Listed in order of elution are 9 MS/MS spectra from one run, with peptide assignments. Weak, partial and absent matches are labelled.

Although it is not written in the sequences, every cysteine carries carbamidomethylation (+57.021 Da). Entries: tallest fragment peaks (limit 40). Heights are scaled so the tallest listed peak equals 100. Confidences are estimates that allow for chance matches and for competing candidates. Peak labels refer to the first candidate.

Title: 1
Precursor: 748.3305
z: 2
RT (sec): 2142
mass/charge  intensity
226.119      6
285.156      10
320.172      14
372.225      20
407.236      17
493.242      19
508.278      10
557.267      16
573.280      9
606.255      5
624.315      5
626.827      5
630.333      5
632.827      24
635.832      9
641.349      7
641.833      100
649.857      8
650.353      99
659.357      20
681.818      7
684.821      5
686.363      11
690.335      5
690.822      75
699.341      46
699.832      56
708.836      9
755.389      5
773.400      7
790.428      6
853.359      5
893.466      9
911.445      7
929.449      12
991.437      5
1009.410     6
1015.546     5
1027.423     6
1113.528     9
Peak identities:
407.24	y3
606.26	y10++
285.16	b3
630.33	y6-H3PO4
1113.53	y10-H3PO4
557.27	y10-H3PO4++
991.44	b10-H3PO4
699.34	p-H3PO4++
Match: NGLPGS[+79.9663]R[+6.0201]PGS[+79.9663]PER[+6.0201] - moderate

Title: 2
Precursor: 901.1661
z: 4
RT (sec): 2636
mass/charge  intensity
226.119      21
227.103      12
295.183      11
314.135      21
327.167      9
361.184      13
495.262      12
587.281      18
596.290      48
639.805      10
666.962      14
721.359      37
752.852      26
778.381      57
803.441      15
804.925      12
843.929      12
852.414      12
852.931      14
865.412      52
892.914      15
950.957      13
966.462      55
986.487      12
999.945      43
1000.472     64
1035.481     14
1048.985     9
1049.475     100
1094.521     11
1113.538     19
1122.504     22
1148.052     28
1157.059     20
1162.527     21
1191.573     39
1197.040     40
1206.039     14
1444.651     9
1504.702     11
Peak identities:
295.18	y2
495.26	y4
721.36	y6
361.18	y6++
778.38	y7
865.41	y8
966.46	y9
1094.52	y10
1191.57	y11
596.29	y11++
639.81	y12++
1504.70	y14
752.85	y14++
1122.50	b9
1444.65	b12
999.95	b17++
666.96	b17+++
1049.48	b18++
1162.53	b20++
1206.04	b21++
587.28	y11-H2O++
950.96	b17-H3PO4++
1113.54	b20-H3PO4++
1157.06	b21-H3PO4++
1197.04	b21-H2O++
226.12	internal PQ
227.10	internal PE
314.14	internal PES
327.17	internal PQT
Match: AR[+6.0201]R[+6.0201]SS[+79.9663]EEVDGQHPAQEEVPESPQTSGPEAENR[+6.0201] - low / AR[+6.0201]R[+6.0201]S[+79.9663]SEEVDGQHPAQEEVPESPQTSGPEAENR[+6.0201] - low
Protein: CapZ-interacting protein (RCSD1, Q6JBY9)
Residues: 264-295

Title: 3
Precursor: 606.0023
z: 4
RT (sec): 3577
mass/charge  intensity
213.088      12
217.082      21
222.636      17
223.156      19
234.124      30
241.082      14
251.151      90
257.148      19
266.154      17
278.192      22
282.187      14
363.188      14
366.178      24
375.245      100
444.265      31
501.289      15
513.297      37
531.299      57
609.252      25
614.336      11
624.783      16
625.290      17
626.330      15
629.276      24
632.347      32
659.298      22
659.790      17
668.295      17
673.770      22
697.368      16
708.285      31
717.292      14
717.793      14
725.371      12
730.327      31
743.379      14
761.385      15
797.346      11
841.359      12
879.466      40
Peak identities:
278.19	y2
375.25	y3
629.28	y5
730.33	y6
251.15	b2
366.18	b3
626.33	b5
697.37	b6
609.25	b10++
673.77	b11++
717.29	b12++
444.27	y4-H3PO4
222.64	y4-H3PO4++
531.30	y5-H3PO4
266.15	y5-H3PO4++
632.35	y6-H3PO4
761.39	y7-H3PO4
841.36	y7-H2O
624.78	b11-H3PO4++
708.29	b12-H2O++
797.35	b14-H3PO4++
223.16	a2
217.08	internal SE
625.29	b11-H3PO4++ M+1
717.79	b12++ M+1
Match: LHDFLAHS[+79.9663]SEESEETSS[+79.9663]PPR[+6.0201] - low / LHDFLAHSS[+79.9663]EESEETSS[+79.9663]PPR[+6.0201] - low
Protein: Transcriptional regulator ATRX (ATRX, P46100)
Residues: 18-37

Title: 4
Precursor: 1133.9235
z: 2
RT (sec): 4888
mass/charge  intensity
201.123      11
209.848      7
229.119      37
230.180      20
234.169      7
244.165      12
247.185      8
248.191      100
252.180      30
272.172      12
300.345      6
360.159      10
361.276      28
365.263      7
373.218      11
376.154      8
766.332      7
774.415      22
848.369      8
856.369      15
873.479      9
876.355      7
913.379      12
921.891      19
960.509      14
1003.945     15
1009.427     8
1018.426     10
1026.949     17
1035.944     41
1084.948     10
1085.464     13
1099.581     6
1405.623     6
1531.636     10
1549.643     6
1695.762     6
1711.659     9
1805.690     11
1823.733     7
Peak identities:
272.17	y2
373.22	y3
774.42	y8
873.48	y9
960.51	y10
1084.95	p-H3PO4++
Match: TS[+79.9663]STCS[+79.9663]NES[+79.9663]LSVGGTSVTPR - very low / T[+79.9663]SSTCS[+79.9663]NES[+79.9663]LSVGGTSVTPR - very low / TSS[+79.9663]TCS[+79.9663]NES[+79.9663]LSVGGTSVTPR - very low / T[+79.9663]S[+79.9663]STCSNES[+79.9663]LSVGGTSVTPR - very low

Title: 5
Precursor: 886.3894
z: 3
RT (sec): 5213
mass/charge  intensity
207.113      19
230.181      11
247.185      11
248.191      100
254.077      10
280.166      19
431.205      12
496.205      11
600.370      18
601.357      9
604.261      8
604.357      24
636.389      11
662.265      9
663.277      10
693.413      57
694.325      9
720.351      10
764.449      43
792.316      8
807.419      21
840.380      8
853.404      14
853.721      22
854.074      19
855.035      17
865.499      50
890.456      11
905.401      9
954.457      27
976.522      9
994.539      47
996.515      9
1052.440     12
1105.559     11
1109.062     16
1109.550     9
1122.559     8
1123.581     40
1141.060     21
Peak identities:
248.19	y2
636.39	y6
693.41	y7
764.45	y8
865.50	y9
994.54	y10
1123.58	y11
663.28	b5
792.32	b6
905.40	b7
1052.44	b8
230.18	y2-H2O
976.52	y10-H2O
807.42	b7-H3PO4
954.46	b8-H3PO4
662.27	b11-H3PO4++
207.11	a2
Match: SFS[+79.9663]K[+4.0251]EELM[+15.9949]SS[+79.9663]DLEETAGSTSIPK[+4.0251] - low / S[+79.9663]FSK[+4.0251]EELM[+15.9949]SS[+79.9663]DLEETAGSTSIPK[+4.0251] - very low / SFS[+79.9663]K[+4.0251]EELM[+15.9949]S[+79.9663]SDLEETAGSTSIPK[+4.0251] - very low / S[+79.9663]FSK[+4.0251]EELM[+15.9949]S[+79.9663]SDLEETAGSTSIPK[+4.0251] - very low
Protein: Nucleolar protein 56 (NOP56, O00567)
Residues: 511-533

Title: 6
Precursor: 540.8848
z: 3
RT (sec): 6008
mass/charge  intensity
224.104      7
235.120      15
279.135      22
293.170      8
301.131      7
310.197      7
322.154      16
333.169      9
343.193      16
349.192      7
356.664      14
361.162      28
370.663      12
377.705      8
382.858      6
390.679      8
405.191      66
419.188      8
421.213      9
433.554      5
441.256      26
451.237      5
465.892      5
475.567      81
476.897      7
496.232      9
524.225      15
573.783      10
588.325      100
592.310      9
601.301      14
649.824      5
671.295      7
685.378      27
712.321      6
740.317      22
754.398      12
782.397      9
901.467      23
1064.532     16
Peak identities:
279.14	y2
441.26	y3
588.33	y4
685.38	y5
343.19	y5++
754.40	y6-H3PO4
377.71	y6-H3PO4++
901.47	y7-H3PO4
451.24	y7-H3PO4++
1064.53	y8-H3PO4
601.30	y9-H3PO4++
649.82	y10-H3PO4++
224.10	b3-H3PO4
361.16	b4-H3PO4
524.23	b5-H3PO4
671.30	b6-H3PO4
235.12	internal PH
301.13	internal HY
310.20	internal FR[+6.0201]
Match: GS[+79.9663]PHYFS[+79.9663]PFR[+6.0201]PY - very high
Share of listed intensity explained: 52%
Protein: Serine/arginine-rich splicing factor 9 (SRSF9, Q13242)
Residues: 210-221

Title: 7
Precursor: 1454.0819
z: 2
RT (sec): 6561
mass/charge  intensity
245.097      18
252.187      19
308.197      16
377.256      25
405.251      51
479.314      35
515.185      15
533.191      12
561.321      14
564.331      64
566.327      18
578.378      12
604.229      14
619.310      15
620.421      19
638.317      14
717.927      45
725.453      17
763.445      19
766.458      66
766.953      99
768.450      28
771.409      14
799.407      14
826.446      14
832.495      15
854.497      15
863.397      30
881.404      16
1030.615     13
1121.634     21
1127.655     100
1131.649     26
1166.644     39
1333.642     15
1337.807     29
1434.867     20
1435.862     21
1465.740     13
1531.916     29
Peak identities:
252.19	y2
479.31	y4
578.38	y5
725.45	y6
854.50	y7
1166.64	y10
1333.64	y11
1465.74	y13-H3PO4
Match: DVMS[+79.9663]DETNNEETES[+79.9663]PSQEFVNITK[+4.0251] - moderate / DVMSDET[+79.9663]NNEETES[+79.9663]PSQEFVNITK[+4.0251] - very low
Protein: Microtubule-associated protein 1B (MAP1B, P46821)
Residues: 1141-1164

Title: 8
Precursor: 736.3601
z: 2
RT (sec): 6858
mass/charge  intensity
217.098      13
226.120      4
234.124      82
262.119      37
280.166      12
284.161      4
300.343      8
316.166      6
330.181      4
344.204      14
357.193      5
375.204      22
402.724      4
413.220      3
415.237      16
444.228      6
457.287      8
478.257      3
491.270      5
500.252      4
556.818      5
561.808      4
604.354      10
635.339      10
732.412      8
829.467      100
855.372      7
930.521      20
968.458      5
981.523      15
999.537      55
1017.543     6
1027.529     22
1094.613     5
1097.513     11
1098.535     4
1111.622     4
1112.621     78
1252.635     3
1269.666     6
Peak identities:
344.20	y2
457.29	y3
604.35	y4
732.41	y5
829.47	y6
415.24	y6++
930.52	y7
1097.51	y8
262.12	b2
375.20	b3
999.54	y8-H3PO4
1112.62	y9-H3PO4
556.82	y9-H3PO4++
357.19	b3-H2O
444.23	b4-H3PO4
234.12	a2
226.12	internal PQ
Match: NFLS[+79.9663]TPQFLYR[+6.0201] - very high
Share of listed intensity explained: 75%
Protein: Derlin-1 (DERL1, Q9BUN8)
Residues: 198-208

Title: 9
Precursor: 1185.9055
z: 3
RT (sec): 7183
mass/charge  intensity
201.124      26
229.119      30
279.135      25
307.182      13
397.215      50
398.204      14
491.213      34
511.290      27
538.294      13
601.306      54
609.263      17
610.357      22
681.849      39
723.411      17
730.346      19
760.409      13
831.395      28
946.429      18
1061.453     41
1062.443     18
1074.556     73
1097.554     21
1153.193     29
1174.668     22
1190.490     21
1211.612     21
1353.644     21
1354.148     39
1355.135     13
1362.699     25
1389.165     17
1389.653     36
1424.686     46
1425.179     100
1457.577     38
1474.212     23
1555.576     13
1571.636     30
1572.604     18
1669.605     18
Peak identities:
538.29	y4
1074.56	y9
1211.61	y10
1353.64	y23++
1389.17	y24++
1424.69	y25++
1474.21	y26++
201.12	b2
609.26	b5
398.20	b4-H3PO4
511.29	b5-H3PO4
610.36	b6-H3PO4
1354.15	y23++ M+1
1425.18	y25++ M+1
Match: SLT[+79.9663]NLVAAGDDVLEDQEILMHHPPQVDELDR[+6.0201] - moderate / S[+79.9663]LTNLVAAGDDVLEDQEILMHHPPQVDELDR[+6.0201] - very low
Protein: BTB/POZ domain-containing protein KCTD20 (KCTD20, Q7Z5Y7)
Residues: 374-404

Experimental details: The sample was obtained from Homo sapiens. SDS/TCEP lysis, SP3 digestion with Lys-C/trypsin, TiO2 then Fe-NTA phosphopeptide enrichment, high-pH C18 fractionation into 12 concatenated fractions; SILAC (light/medium/heavy) analysed on Q Exactive HF-X. Experimental condition: strain: Jurkat (CD22BBz CAR clone) co-incubated with NALM6; material: cells; time: 15 min co-incubation; extract: phosphopeptides (TiO2 and Fe-NTA enrichment); fraction: high pH fraction 11. Protease for the digest: trypsin. The instrument was Q Exactive HF-X, and the fragmentation method was HCD.